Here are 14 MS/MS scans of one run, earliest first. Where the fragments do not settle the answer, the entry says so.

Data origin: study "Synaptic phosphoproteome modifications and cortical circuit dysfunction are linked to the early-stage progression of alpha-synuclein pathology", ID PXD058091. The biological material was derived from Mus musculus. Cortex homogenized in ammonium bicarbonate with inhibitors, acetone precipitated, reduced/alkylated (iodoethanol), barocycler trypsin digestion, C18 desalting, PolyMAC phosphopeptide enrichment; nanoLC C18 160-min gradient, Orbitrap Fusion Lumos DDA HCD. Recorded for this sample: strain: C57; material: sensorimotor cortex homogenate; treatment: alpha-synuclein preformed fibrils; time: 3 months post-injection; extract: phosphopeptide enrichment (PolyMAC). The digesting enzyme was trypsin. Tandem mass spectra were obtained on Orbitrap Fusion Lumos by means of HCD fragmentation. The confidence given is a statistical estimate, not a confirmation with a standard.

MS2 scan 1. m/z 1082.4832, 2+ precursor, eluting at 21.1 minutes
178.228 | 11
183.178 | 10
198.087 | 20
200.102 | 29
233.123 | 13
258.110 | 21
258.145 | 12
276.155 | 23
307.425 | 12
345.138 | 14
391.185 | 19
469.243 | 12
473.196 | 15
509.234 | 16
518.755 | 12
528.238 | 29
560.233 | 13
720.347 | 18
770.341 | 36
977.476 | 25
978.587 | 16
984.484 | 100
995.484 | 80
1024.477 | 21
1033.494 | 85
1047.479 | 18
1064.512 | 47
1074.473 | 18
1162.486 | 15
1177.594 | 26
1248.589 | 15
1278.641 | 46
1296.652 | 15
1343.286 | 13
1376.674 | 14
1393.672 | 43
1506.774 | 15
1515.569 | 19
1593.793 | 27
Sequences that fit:
  GSAQESLDTIS(ph)PKNQHDEK: 0.99
Matched intensity: 66% | Cleavages seen: 8 of 18 | Taxon: Mus musculus | Precursor neutral mass: 2162.952 Da | Order not fixed by the main ion series: G1-E5, L7-I10, P12-K13, N14-Q15, E18-K19
Peak identities:
178.228 | 11 ?
183.178 | 10 ?
198.087 | 20 b3-18
200.102 | 29 internal AQ
233.123 | 13 ?
258.110 | 21 internal QE
258.145 | 12 y2-18
276.155 | 23 y2
307.425 | 12 ?
345.138 | 14 internal QES
391.185 | 19 y3
469.243 | 12 ?
473.196 | 15 b5
509.234 | 16 ?
518.755 | 12 ?
528.238 | 29 y4
560.233 | 13 b6
720.347 | 18 ?
770.341 | 36 y6
977.476 | 25 y8-18
978.587 | 16 ?
984.484 | 100 ?
995.484 | 80 y8
1024.477 | 21 ?
1033.494 | 85 prec-98^2
1047.479 | 18 ?
1064.512 | 47 y9-98
1074.473 | 18 ?
1162.486 | 15 y9
1177.594 | 26 y10-98
1248.589 | 15 ?
1278.641 | 46 y11-98
1296.652 | 15 b13-98
1343.286 | 13 ?
1376.674 | 14 ?
1393.672 | 43 y12-98
1506.774 | 15 y13-98
1515.569 | 19 ?
1593.793 | 27 y14-98

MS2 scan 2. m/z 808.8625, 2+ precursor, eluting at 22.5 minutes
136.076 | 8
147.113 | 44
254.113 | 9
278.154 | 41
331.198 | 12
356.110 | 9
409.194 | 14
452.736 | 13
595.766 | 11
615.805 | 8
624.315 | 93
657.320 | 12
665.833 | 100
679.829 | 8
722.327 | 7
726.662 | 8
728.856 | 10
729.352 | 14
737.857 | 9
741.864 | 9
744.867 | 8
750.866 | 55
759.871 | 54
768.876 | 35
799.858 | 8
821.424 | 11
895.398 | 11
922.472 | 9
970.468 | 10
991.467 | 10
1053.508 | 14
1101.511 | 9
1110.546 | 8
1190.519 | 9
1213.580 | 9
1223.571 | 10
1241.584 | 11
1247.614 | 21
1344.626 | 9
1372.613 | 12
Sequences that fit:
  TST(ph)PVRSPGGSTMMK: 0.95
Matched intensity: 59% | Cleavages seen: 5 of 14 | Taxon: Mus musculus | Precursor neutral mass: 1615.710 Da | Order not fixed by the main ion series: T1-T3, P4-R6, S7-T12
Peak identities:
136.076 | 8 ?
147.113 | 44 y1
254.113 | 9 ?
278.154 | 41 y2
331.198 | 12 ?
356.110 | 9 ?
409.194 | 14 y3
452.736 | 13 ?
595.766 | 11 b12-18^2
615.805 | 8 y12-17^2
624.315 | 93 y12^2
657.320 | 12 ?
665.833 | 100 y13-98^2
679.829 | 8 ?
722.327 | 7 b6
726.662 | 8 ?
728.856 | 10 ?
729.352 | 14 ?
737.857 | 9 ?
741.864 | 9 ?
744.867 | 8 ?
750.866 | 55 ?
759.871 | 54 prec-98^2
768.876 | 35 ?
799.858 | 8 prec-18^2
821.424 | 11 ?
895.398 | 11 y9
922.472 | 9 b10-98
970.468 | 10 ?
991.467 | 10 ?
1053.508 | 14 ?
1101.511 | 9 ?
1110.546 | 8 b12-98
1190.519 | 9 b12-18
1213.580 | 9 ?
1223.571 | 10 ?
1241.584 | 11 b13-98
1247.614 | 21 y12
1344.626 | 9 ?
1372.613 | 12 ?

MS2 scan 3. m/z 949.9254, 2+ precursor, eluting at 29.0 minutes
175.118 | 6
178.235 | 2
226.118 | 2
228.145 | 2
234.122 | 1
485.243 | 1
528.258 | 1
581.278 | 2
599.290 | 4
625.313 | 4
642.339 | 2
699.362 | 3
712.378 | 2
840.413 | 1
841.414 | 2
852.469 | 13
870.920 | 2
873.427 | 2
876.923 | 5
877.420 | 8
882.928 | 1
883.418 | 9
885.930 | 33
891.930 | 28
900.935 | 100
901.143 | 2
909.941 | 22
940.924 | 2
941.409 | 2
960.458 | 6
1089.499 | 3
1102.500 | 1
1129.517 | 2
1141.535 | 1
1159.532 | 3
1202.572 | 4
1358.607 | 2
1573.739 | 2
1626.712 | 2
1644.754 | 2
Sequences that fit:
  RASQSS(ph)LESSSGPPC(cam)IR: 0.50
  RASQS(ph)SLESSSGPPC(cam)IR: 0.25
  RAS(ph)QSSLESSSGPPC(cam)IR: 0.25
Positional isomers that this scan does not fully resolve.
Taxon: Mus musculus | Precursor neutral mass: 1897.836 Da
Peak identities (top candidate):
175.118 | 6 y1
178.235 | 2 ?
226.118 | 2 ?
228.145 | 2 b2
234.122 | 1 ?
485.243 | 1 ?
528.258 | 1 y4-17
581.278 | 2 ?
599.290 | 4 b6-98
625.313 | 4 y5-17
642.339 | 2 y5
699.362 | 3 y6
712.378 | 2 b7-98
840.413 | 1 ?
841.414 | 2 b8-98
852.469 | 13 ?
870.920 | 2 ?
873.427 | 2 y8
876.923 | 5 ?
877.420 | 8 ?
882.928 | 1 ?
883.418 | 9 ?
885.930 | 33 ?
891.930 | 28 ?
900.935 | 100 prec-98^2
901.143 | 2 ?
909.941 | 22 ?
940.924 | 2 prec-18^2
941.409 | 2 prec-17^2
960.458 | 6 y9
1089.499 | 3 y10
1102.500 | 1 b11-98
1129.517 | 2 ?
1141.535 | 1 ?
1159.532 | 3 b12-98
1202.572 | 4 y11
1358.607 | 2 ?
1573.739 | 2 y15-98
1626.712 | 2 ?
1644.754 | 2 y16-98

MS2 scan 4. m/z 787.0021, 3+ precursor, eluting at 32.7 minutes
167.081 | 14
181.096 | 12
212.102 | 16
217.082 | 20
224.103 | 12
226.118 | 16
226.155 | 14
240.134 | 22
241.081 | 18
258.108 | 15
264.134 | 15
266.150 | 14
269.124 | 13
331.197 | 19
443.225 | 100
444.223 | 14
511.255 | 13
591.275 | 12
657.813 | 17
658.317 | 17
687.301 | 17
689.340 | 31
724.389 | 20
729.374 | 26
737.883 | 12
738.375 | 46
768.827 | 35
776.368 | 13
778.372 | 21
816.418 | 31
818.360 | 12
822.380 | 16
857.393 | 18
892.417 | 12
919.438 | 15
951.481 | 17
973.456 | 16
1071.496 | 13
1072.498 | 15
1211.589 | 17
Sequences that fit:
  SES(ph)PTC(cam)KSC(cam)KSELPSSAPGGGGV: 0.20
  SESPTC(cam)KSC(cam)KSELPS(ph)SAPGGGGV: 0.15
  SESPTC(cam)KSC(cam)KSELPSS(ph)APGGGGV: 0.10
  SESPTC(cam)KSC(cam)KS(ph)ELPSSAPGGGGV: 0.10
Positional isomers that this scan does not fully resolve.
Precursor neutral mass: 2357.984 Da
Peak identities (top candidate):
167.081 | 14 ?
181.096 | 12 ?
212.102 | 16 ?
217.082 | 20 b2
224.103 | 12 ?
226.118 | 16 ?
226.155 | 14 ?
240.134 | 22 ?
241.081 | 18 ?
258.108 | 15 ?
264.134 | 15 ?
266.150 | 14 ?
269.124 | 13 ?
331.197 | 19 ?
443.225 | 100 y6
444.223 | 14 ?
511.255 | 13 ?
591.275 | 12 ?
657.813 | 17 ?
658.317 | 17 ?
687.301 | 17 ?
689.340 | 31 ?
724.389 | 20 ?
729.374 | 26 ?
737.883 | 12 ?
738.375 | 46 ?
768.827 | 35 ?
776.368 | 13 ?
778.372 | 21 ?
816.418 | 31 ?
818.360 | 12 ?
822.380 | 16 ?
857.393 | 18 ?
892.417 | 12 ?
919.438 | 15 ?
951.481 | 17 ?
973.456 | 16 ?
1071.496 | 13 ?
1072.498 | 15 ?
1211.589 | 17 ?

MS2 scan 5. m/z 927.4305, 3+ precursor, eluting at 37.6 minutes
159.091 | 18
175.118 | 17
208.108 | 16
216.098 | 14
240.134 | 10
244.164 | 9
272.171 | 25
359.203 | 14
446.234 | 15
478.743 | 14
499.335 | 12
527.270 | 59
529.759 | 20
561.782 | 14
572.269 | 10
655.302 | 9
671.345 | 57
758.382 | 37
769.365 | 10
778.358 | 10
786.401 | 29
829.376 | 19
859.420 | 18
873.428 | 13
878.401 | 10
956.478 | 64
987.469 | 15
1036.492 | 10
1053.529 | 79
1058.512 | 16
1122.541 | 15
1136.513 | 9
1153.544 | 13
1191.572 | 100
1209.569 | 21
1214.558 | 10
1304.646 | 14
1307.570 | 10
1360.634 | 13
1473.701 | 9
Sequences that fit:
  KQAEDTISNASSQLSS(ph)PPTSPQSSPR: 0.98
Matched intensity: 74% | Cleavages seen: 16 of 25 | Taxon: Mus musculus | Precursor neutral mass: 2779.270 Da | Order not fixed by the main ion series: K1-D5, T6-I7, S11-Q13, S15-S16, P21-Q22
Peak identities:
159.091 | 18 ?
175.118 | 17 y1
208.108 | 16 ?
216.098 | 14 internal SQ
240.134 | 10 b2-17
244.164 | 9 ?
272.171 | 25 y2
359.203 | 14 y3
446.234 | 15 y4
478.743 | 14 y9^2
499.335 | 12 ?
527.270 | 59 y10^2
529.759 | 20 b10^2
561.782 | 14 y11-98^2
572.269 | 10 b5
655.302 | 9 b6-18
671.345 | 57 y6
758.382 | 37 y7
769.365 | 10 b7-17
778.358 | 10 ?
786.401 | 29 b7
829.376 | 19 ?
859.420 | 18 y8
873.428 | 13 b8
878.401 | 10 ?
956.478 | 64 y9
987.469 | 15 b9
1036.492 | 10 y10-17
1053.529 | 79 y10
1058.512 | 16 b10
1122.541 | 15 y11-98
1136.513 | 9 ?
1153.544 | 13 ?
1191.572 | 100 ?
1209.569 | 21 y12-98
1214.558 | 10 b12-18
1304.646 | 14 ?
1307.570 | 10 y12
1360.634 | 13 b13
1473.701 | 9 b14

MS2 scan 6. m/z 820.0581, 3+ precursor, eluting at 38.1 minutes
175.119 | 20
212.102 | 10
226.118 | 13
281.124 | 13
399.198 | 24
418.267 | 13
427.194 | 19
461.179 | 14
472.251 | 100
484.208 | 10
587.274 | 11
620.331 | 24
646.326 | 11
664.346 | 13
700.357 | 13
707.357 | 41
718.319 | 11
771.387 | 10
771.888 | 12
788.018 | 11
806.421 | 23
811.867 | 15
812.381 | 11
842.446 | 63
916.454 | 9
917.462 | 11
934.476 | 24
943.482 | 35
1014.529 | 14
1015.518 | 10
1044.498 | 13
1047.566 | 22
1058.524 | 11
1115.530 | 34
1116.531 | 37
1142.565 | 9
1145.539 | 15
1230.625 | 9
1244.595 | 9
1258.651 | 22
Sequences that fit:
  LPS(ph)PTAAPQQSASQATPVTQGQGR: 0.70
  LPSPT(ph)AAPQQSASQATPVTQGQGR: 0.15
Positional isomers that this scan does not fully resolve.
Taxon: Mus musculus | Precursor neutral mass: 2457.152 Da
Peak identities (top candidate):
175.119 | 20 y1
212.102 | 10 ?
226.118 | 13 ?
281.124 | 13 ?
399.198 | 24 ?
418.267 | 13 ?
427.194 | 19 ?
461.179 | 14 ?
472.251 | 100 y9^2
484.208 | 10 ?
587.274 | 11 ?
620.331 | 24 ?
646.326 | 11 y6
664.346 | 13 ?
700.357 | 13 ?
707.357 | 41 ?
718.319 | 11 b7
771.387 | 10 ?
771.888 | 12 ?
788.018 | 11 ?
806.421 | 23 ?
811.867 | 15 ?
812.381 | 11 ?
842.446 | 63 y8
916.454 | 9 ?
917.462 | 11 ?
934.476 | 24 ?
943.482 | 35 ?
1014.529 | 14 y10
1015.518 | 10 ?
1044.498 | 13 ?
1047.566 | 22 ?
1058.524 | 11 ?
1115.530 | 34 ?
1116.531 | 37 ?
1142.565 | 9 ?
1145.539 | 15 ?
1230.625 | 9 ?
1244.595 | 9 ?
1258.651 | 22 ?

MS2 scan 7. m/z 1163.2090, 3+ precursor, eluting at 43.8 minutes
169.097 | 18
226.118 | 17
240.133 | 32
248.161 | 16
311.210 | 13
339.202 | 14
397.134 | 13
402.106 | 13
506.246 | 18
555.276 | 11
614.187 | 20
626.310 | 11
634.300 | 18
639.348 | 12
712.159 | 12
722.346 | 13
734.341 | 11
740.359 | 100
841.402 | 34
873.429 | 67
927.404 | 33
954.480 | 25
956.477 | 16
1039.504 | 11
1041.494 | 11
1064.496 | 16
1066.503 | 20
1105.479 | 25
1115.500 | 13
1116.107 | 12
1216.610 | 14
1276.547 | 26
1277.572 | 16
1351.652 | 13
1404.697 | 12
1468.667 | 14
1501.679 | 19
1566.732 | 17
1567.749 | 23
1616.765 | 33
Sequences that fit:
  AEDGPAKEEPKQADVPAAVTDAAATT(ph)PAAEDAATK: 0.50
Precursor neutral mass: 3486.605 Da
Peak identities:
169.097 | 18 ?
226.118 | 17 ?
240.133 | 32 ?
248.161 | 16 y2
311.210 | 13 ?
339.202 | 14 ?
397.134 | 13 ?
402.106 | 13 ?
506.246 | 18 ?
555.276 | 11 ?
614.187 | 20 ?
626.310 | 11 ?
634.300 | 18 y6
639.348 | 12 ?
712.159 | 12 ?
722.346 | 13 ?
734.341 | 11 ?
740.359 | 100 ?
841.402 | 34 ?
873.429 | 67 y9
927.404 | 33 b9
954.480 | 25 ?
956.477 | 16 y10-98
1039.504 | 11 ?
1041.494 | 11 ?
1064.496 | 16 ?
1066.503 | 20 ?
1105.479 | 25 ?
1115.500 | 13 ?
1116.107 | 12 ?
1216.610 | 14 ?
1276.547 | 26 ?
1277.572 | 16 ?
1351.652 | 13 b13
1404.697 | 12 ?
1468.667 | 14 ?
1501.679 | 19 ?
1566.732 | 17 ?
1567.749 | 23 ?
1616.765 | 33 ?

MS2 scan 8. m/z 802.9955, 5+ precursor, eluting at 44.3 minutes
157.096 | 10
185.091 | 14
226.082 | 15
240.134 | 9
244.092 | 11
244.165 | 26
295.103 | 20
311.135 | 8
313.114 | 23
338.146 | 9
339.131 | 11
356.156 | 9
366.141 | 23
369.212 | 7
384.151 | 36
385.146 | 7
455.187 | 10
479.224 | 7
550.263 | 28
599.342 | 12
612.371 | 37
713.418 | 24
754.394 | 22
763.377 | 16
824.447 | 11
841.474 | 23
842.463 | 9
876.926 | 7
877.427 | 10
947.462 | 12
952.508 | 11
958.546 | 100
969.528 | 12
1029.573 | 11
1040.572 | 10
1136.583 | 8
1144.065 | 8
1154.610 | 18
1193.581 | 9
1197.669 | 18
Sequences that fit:
  ENSAAPSPGRPQSAS(ph)PAKEEQKSETLVNAQQTPLGTPK: 0.25
  ENSAAPS(ph)PGRPQSASPAKEEQKSETLVNAQQTPLGTPK: 0.20
  ENSAAPSPGRPQS(ph)ASPAKEEQKSETLVNAQQTPLGTPK: 0.05
  ENSAAPSPGRPQSASPAKEEQKS(ph)ETLVNAQQTPLGTPK: 0.05
Positional isomers that this scan does not fully resolve.
Precursor neutral mass: 4009.941 Da
Peak identities (top candidate):
157.096 | 10 internal PS-28
185.091 | 14 internal PS
226.082 | 15 b2-18
240.134 | 9 internal AAP
244.092 | 11 b2
244.165 | 26 y2
295.103 | 20 ?
311.135 | 8 ?
313.114 | 23 b3-18
338.146 | 9 ?
339.131 | 11 ?
356.156 | 9 ?
366.141 | 23 ?
369.212 | 7 internal TPLG
384.151 | 36 b4-18
385.146 | 7 ?
455.187 | 10 b5-18
479.224 | 7 ?
550.263 | 28 ?
599.342 | 12 ?
612.371 | 37 y6
713.418 | 24 y7
754.394 | 22 ?
763.377 | 16 ?
824.447 | 11 y8-17
841.474 | 23 y8
842.463 | 9 ?
876.926 | 7 ?
877.427 | 10 ?
947.462 | 12 ?
952.508 | 11 y9-17
958.546 | 100 ?
969.528 | 12 y9
1029.573 | 11 ?
1040.572 | 10 y10
1136.583 | 8 ?
1144.065 | 8 ?
1154.610 | 18 y11
1193.581 | 9 ?
1197.669 | 18 ?

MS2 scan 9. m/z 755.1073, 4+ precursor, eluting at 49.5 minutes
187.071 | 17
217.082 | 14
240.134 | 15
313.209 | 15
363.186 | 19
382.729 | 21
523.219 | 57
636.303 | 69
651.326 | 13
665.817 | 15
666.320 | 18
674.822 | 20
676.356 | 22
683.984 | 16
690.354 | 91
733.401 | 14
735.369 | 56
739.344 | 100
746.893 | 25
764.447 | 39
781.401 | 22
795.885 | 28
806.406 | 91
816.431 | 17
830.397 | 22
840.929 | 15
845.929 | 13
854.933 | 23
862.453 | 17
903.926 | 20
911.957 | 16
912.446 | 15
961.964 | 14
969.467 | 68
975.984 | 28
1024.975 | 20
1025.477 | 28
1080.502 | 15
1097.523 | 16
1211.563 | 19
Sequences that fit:
  RRPVSVS(ph)PSSSQEISENQYAVIC(cam)SEK: 0.70
  RRPVS(ph)VSPSSSQEISENQYAVIC(cam)SEK: 0.25
Positional isomers that this scan does not fully resolve.
Taxon: Mus musculus | Precursor neutral mass: 3016.400 Da
Peak identities (top candidate):
187.071 | 17 ?
217.082 | 14 internal SE
240.134 | 15 ?
313.209 | 15 b2
363.186 | 19 y3
382.729 | 21 b7-98^2
523.219 | 57 y4
636.303 | 69 y5
651.326 | 13 ?
665.817 | 15 b12-18^2
666.320 | 18 b12-18^2 13C
674.822 | 20 b12^2
676.356 | 22 ?
683.984 | 16 ?
690.354 | 91 b13-98^2
733.401 | 14 ?
735.369 | 56 y6
739.344 | 100 b13^2
746.893 | 25 b14-98^2
764.447 | 39 b7-98
781.401 | 22 ?
795.885 | 28 b14^2
806.406 | 91 y7
816.431 | 17 ?
830.397 | 22 b15-18^2
840.929 | 15 ?
845.929 | 13 ?
854.933 | 23 b16-98^2
862.453 | 17 ?
903.926 | 20 b16^2
911.957 | 16 b17-98^2
912.446 | 15 ?
961.964 | 14 ?
969.467 | 68 y8
975.984 | 28 b18-98^2
1024.975 | 20 b18^2
1025.477 | 28 b18^2 13C
1080.502 | 15 y9-17
1097.523 | 16 y9
1211.563 | 19 y10

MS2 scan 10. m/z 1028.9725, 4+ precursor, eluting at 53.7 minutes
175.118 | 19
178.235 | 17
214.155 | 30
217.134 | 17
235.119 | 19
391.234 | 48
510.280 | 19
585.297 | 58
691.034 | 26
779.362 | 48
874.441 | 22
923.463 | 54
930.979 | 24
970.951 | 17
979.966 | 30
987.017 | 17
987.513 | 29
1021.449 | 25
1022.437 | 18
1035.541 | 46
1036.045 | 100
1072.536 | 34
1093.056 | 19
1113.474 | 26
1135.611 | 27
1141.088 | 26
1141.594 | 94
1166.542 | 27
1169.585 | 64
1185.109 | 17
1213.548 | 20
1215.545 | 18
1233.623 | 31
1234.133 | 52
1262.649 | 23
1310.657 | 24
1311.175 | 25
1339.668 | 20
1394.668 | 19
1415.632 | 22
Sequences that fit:
  QIAQSKEDDDVIVNKPHVS(ph)DEEEEEPPFYHHPFK: 0.30
  QIAQS(ph)KEDDDVIVNKPHVSDEEEEEPPFYHHPFK: 0.25
Positional isomers that this scan does not fully resolve.
Precursor neutral mass: 4111.861 Da
Peak identities (top candidate):
175.118 | 19 ?
178.235 | 17 ?
214.155 | 30 a2
217.134 | 17 ?
235.119 | 19 ?
391.234 | 48 y3
510.280 | 19 y4-18
585.297 | 58 y9^2
691.034 | 26 ?
779.362 | 48 internal PPFYHH
874.441 | 22 ?
923.463 | 54 ?
930.979 | 24 ?
970.951 | 17 ?
979.966 | 30 ?
987.017 | 17 ?
987.513 | 29 ?
1021.449 | 25 ?
1022.437 | 18 ?
1035.541 | 46 ?
1036.045 | 100 ?
1072.536 | 34 y8
1093.056 | 19 ?
1113.474 | 26 b10-17
1135.611 | 27 ?
1141.088 | 26 ?
1141.594 | 94 ?
1166.542 | 27 ?
1169.585 | 64 y9
1185.109 | 17 ?
1213.548 | 20 ?
1215.545 | 18 ?
1233.623 | 31 ?
1234.133 | 52 ?
1262.649 | 23 ?
1310.657 | 24 ?
1311.175 | 25 ?
1339.668 | 20 ?
1394.668 | 19 ?
1415.632 | 22 ?

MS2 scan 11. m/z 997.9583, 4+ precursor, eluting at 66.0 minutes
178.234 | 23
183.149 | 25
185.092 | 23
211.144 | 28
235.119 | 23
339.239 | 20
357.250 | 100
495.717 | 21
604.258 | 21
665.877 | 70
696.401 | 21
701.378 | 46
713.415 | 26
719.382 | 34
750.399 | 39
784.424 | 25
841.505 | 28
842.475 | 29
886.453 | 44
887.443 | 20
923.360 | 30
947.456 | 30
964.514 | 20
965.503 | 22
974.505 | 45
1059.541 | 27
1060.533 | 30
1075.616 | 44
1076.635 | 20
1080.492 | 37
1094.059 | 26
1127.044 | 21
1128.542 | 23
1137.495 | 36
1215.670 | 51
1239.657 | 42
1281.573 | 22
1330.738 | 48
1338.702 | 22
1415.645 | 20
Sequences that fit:
  T(ph)PSELHNDNFSLSTIAEGSHPNDDPSAPHKIQDPLK: 0.75
  TPS(ph)ELHNDNFSLSTIAEGSHPNDDPSAPHKIQDPLK: 0.15
Positional isomers that this scan does not fully resolve.
Taxon: Mus musculus | Precursor neutral mass: 3987.804 Da
Peak identities (top candidate):
178.234 | 23 ?
183.149 | 25 internal PL-28
185.092 | 23 internal PS
211.144 | 28 internal PL
235.119 | 23 internal HP
339.239 | 20 y3-18
357.250 | 100 y3
495.717 | 21 b9-98^2
604.258 | 21 ?
665.877 | 70 y12^2
696.401 | 21 y6-17
701.378 | 46 ?
713.415 | 26 y6
719.382 | 34 internal PHKIQD
750.399 | 39 ?
784.424 | 25 ?
841.505 | 28 y7
842.475 | 29 ?
886.453 | 44 y16^2
887.443 | 20 ?
923.360 | 30 ?
947.456 | 30 ?
964.514 | 20 ?
965.503 | 22 ?
974.505 | 45 ?
1059.541 | 27 ?
1060.533 | 30 ?
1075.616 | 44 y9
1076.635 | 20 ?
1080.492 | 37 ?
1094.059 | 26 ?
1127.044 | 21 y21^2
1128.542 | 23 ?
1137.495 | 36 b10-98
1215.670 | 51 y11-18
1239.657 | 42 ?
1281.573 | 22 b35^3
1330.738 | 48 y12
1338.702 | 22 ?
1415.645 | 20 ?

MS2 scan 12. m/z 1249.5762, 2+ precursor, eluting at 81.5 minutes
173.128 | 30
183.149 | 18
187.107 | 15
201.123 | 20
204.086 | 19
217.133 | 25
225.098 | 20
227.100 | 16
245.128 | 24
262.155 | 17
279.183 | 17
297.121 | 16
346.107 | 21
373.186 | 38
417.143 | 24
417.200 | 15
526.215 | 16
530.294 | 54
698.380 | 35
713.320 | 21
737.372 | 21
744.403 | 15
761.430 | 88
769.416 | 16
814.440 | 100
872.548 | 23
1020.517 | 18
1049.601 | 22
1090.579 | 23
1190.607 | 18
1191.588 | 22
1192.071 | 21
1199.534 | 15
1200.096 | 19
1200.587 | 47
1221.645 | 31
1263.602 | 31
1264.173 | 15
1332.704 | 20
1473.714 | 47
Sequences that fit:
  HSS(ph)ATESADSIEIYIPEAQTRL: 0.30
  HSSATES(ph)ADSIEIYIPEAQTRL: 0.10
  HSSAT(ph)ESADSIEIYIPEAQTRL: 0.10
Positional isomers that this scan does not fully resolve.
Precursor neutral mass: 2497.138 Da
Peak identities (top candidate):
173.128 | 30 ?
183.149 | 18 ?
187.107 | 15 ?
201.123 | 20 ?
204.086 | 19 ?
217.133 | 25 ?
225.098 | 20 b2
227.100 | 16 ?
245.128 | 24 ?
262.155 | 17 ?
279.183 | 17 ?
297.121 | 16 ?
346.107 | 21 ?
373.186 | 38 ?
417.143 | 24 ?
417.200 | 15 ?
526.215 | 16 ?
530.294 | 54 ?
698.380 | 35 ?
713.320 | 21 ?
737.372 | 21 ?
744.403 | 15 ?
761.430 | 88 ?
769.416 | 16 ?
814.440 | 100 y7
872.548 | 23 ?
1020.517 | 18 ?
1049.601 | 22 ?
1090.579 | 23 y9
1190.607 | 18 ?
1191.588 | 22 ?
1192.071 | 21 ?
1199.534 | 15 ?
1200.096 | 19 ?
1200.587 | 47 prec-98^2
1221.645 | 31 ?
1263.602 | 31 ?
1264.173 | 15 ?
1332.704 | 20 y11
1473.714 | 47 ?

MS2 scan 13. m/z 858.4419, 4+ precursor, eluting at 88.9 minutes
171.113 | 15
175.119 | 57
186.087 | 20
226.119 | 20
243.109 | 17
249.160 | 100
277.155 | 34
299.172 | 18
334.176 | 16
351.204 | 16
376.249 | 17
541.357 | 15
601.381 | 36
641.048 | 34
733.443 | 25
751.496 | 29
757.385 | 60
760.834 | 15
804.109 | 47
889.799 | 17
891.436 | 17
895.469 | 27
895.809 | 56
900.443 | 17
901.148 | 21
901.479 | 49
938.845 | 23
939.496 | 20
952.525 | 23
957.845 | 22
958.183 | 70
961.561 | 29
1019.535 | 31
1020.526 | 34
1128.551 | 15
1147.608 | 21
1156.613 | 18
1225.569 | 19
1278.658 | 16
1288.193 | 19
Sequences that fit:
  YLGQGLQYGS(ph)FTDLRHPTDLLSHPLPLRR: 0.45
  YLGQGLQYGSFT(ph)DLRHPTDLLSHPLPLRR: 0.25
  YLGQGLQY(ph)GSFTDLRHPTDLLSHPLPLRR: 0.10
  YLGQGLQYGSFTDLRHPT(ph)DLLSHPLPLRR: 0.10
Positional isomers that this scan does not fully resolve.
Taxon: Mus musculus | Precursor neutral mass: 3429.738 Da
Peak identities (top candidate):
171.113 | 15 ?
175.119 | 57 y1
186.087 | 20 ?
226.119 | 20 ?
243.109 | 17 internal GQG
249.160 | 100 a2
277.155 | 34 b2
299.172 | 18 internal LGQ
334.176 | 16 b3
351.204 | 16 ?
376.249 | 17 y6^2
541.357 | 15 y4
601.381 | 36 y10^2
641.048 | 34 y16^3
733.443 | 25 ?
751.496 | 29 y6
757.385 | 60 ?
760.834 | 15 ?
804.109 | 47 ?
889.799 | 17 ?
891.436 | 17 ?
895.469 | 27 ?
895.809 | 56 ?
900.443 | 17 ?
901.148 | 21 ?
901.479 | 49 ?
938.845 | 23 ?
939.496 | 20 ?
952.525 | 23 ?
957.845 | 22 ?
958.183 | 70 ?
961.561 | 29 ?
1019.535 | 31 ?
1020.526 | 34 ?
1128.551 | 15 ?
1147.608 | 21 ?
1156.613 | 18 ?
1225.569 | 19 ?
1278.658 | 16 ?
1288.193 | 19 ?

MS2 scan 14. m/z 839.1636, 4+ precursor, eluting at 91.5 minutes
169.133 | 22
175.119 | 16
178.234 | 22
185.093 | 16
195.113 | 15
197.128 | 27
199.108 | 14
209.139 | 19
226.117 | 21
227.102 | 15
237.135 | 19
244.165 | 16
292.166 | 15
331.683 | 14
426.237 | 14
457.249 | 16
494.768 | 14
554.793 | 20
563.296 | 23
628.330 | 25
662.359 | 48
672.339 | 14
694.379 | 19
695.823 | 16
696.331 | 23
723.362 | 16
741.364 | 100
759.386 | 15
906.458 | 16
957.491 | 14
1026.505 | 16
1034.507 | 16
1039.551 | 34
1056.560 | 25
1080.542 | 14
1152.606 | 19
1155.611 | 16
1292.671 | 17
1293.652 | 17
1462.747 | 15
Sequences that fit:
  HVPASAVVSSAMNSAPVLGTSPSS(ph)PTFTFALSR: 0.80
Precursor neutral mass: 3352.625 Da
Peak identities:
169.133 | 22 ?
175.119 | 16 y1
178.234 | 22 ?
185.093 | 16 ?
195.113 | 15 ?
197.128 | 27 ?
199.108 | 14 ?
209.139 | 19 a2
226.117 | 21 ?
227.102 | 15 ?
237.135 | 19 b2
244.165 | 16 ?
292.166 | 15 ?
331.683 | 14 b7^2
426.237 | 14 internal PASAV
457.249 | 16 ?
494.768 | 14 b11-18^2
554.793 | 20 y10-98^2
563.296 | 23 b6
628.330 | 25 ?
662.359 | 48 b7
672.339 | 14 ?
694.379 | 19 y6
695.823 | 16 y12^2
696.331 | 23 b15-18^2
723.362 | 16 ?
741.364 | 100 ?
759.386 | 15 ?
906.458 | 16 ?
957.491 | 14 ?
1026.505 | 16 ?
1034.507 | 16 ?
1039.551 | 34 y9
1056.560 | 25 ?
1080.542 | 14 ?
1152.606 | 19 ?
1155.611 | 16 ?
1292.671 | 17 y12-98
1293.652 | 17 ?
1462.747 | 15 ?